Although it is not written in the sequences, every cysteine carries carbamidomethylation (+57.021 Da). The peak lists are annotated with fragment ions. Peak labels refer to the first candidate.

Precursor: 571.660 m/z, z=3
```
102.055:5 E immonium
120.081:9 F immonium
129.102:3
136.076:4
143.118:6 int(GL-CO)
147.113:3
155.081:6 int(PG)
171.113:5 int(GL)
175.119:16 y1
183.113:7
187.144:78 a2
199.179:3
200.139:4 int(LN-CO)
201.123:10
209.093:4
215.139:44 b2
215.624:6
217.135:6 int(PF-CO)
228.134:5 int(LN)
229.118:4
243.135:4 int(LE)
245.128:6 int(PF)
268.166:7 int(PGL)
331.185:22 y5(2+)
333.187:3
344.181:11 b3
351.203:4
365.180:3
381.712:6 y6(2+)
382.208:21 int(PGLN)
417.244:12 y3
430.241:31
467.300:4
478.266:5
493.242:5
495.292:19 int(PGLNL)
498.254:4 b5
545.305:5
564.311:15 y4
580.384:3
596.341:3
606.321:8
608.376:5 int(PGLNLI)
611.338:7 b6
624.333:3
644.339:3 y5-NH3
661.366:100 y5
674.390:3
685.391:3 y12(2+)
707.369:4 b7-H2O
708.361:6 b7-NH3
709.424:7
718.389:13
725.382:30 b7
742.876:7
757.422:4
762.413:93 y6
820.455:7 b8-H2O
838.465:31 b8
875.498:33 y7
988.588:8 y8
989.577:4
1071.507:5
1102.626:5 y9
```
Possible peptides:
  TLEPGLNLITPFIER 99%
Molecular formula: C79H129N19O23
Intensity explained: 79%
Backbone bonds with an ion: 11 of 14
Further peaks fit a co-eluting peptide: AGNGLLEGMLDLVPSAR (3+), giving y3 at 333.187, y4 at 430.241, y7 at 757.422, b11 at 1071.507

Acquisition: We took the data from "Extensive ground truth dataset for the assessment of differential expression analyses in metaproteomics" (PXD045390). Proteins were cut into peptides with trypsin. Fragmentation: HCD; instrument: Orbitrap Exploris 480.